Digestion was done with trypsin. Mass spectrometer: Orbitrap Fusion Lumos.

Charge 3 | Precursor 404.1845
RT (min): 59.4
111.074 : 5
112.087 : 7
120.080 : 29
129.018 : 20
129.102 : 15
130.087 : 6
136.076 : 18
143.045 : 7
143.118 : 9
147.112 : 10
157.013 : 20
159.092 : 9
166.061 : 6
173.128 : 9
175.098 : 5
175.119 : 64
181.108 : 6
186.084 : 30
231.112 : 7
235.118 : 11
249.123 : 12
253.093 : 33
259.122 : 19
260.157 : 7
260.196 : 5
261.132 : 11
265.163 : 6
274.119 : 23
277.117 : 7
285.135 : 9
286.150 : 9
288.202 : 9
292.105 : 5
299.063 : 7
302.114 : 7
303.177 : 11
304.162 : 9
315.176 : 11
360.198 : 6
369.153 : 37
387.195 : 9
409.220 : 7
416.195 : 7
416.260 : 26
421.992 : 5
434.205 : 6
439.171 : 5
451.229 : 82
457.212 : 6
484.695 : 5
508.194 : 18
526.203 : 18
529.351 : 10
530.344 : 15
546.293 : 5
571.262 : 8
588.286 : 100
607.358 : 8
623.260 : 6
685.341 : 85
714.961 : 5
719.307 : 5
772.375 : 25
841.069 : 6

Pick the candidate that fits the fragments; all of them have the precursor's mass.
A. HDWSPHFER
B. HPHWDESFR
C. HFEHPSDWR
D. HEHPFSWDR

Answer: A
Ion types: b and y; matched: 10 for A, 3 for B, 2 for C and 1 for D.

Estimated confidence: 99%
Ions assigned: 588.286 (y4), 685.341 (y5), 451.229 (y3), 175.119 (y1), 253.093 (b2), 120.080 (F immonium), 772.375 (y6), 274.119 (int(WS)), 508.194 (b4-H2O), 526.203 (b4), 249.123 (int(FE-CO)), 235.118 (int(PH)), 304.162 (y2), 286.150 (y2-H2O), 159.092 (W immonium), 285.135 (int(HF)), 571.262 (y4-NH3), 112.087 (R-NH3 immonium), 302.114 (int(DW)), 277.117 (int(FE)), 434.205 (y3-NH3), 623.260 (b5), 439.171 (b3)